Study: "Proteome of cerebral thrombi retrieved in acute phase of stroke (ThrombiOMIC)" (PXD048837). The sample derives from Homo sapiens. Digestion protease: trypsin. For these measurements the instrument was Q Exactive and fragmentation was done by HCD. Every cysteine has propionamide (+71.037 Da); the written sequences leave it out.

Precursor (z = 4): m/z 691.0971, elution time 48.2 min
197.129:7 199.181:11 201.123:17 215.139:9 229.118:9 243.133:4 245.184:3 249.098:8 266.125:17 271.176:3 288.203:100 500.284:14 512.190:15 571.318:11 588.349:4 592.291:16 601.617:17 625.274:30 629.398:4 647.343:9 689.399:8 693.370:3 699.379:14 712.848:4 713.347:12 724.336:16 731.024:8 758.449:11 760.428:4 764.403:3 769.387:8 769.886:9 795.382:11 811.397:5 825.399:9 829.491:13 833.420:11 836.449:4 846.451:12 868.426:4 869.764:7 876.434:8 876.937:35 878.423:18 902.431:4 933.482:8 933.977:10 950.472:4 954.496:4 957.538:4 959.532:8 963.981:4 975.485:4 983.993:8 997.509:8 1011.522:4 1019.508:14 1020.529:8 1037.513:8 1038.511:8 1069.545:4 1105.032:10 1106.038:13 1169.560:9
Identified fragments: 288.203 = y2+, 500.284 = y4+, 571.318 = y5+, 699.379 = y6+, 846.451 = y7+, 959.532 = y8+, 712.848 = y12++, 769.387 = y13++, 833.420 = y14++, 876.937 = y15++, 933.482 = y16++, 983.993 = y17++, 1019.508 = y18++, 266.125 = b2+, 512.190 = b4+, 625.274 = b5+, 724.336 = b6+, 795.382 = b7+, 271.176 = y2-NH3+, 868.426 = y15-NH3++, 975.485 = y17-NH3++, 249.098 = b2-NH3+, 878.423 = b8-H2O+, 197.129 = internal TL-H2O, 201.123 = internal LS, 215.139 = internal TL, 229.118 = internal DL, 769.886 = y13++ 13C, 933.977 = y16++ 13C
Candidate sequences: {"HQMDLVATLSQLGLQELFQAPDLR plus a calcium ion in place of two protons (+37.947 Da), site not determined": "90%"}